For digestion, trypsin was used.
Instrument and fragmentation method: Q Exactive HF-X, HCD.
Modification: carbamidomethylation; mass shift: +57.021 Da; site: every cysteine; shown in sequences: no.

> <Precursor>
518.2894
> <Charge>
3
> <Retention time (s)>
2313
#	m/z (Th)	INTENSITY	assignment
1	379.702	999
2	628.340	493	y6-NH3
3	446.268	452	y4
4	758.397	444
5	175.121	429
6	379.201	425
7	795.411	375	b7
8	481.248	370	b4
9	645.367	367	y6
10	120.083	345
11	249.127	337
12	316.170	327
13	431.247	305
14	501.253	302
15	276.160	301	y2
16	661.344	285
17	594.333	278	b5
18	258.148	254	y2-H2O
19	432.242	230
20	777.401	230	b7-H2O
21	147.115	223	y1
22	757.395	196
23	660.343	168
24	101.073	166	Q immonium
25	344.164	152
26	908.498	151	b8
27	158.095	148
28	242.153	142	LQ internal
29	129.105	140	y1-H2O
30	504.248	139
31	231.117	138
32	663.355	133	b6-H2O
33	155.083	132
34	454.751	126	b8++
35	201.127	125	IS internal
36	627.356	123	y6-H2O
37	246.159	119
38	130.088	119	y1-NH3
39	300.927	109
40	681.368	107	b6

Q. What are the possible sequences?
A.
* ITHEISNLQAGIEK (99%)

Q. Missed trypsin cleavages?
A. Zero.

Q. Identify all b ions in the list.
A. b4, b5, b6, b7 and b8.

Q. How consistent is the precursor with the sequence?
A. The calculated value is m/z 518.2825, and the resulting error is +13.3 ppm.

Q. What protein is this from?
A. HTH cro/C1-type domain-containing protein (BTBSAS_10123, A0A1D2LX34, Brochothrix thermosphacta), residues 71 to 84.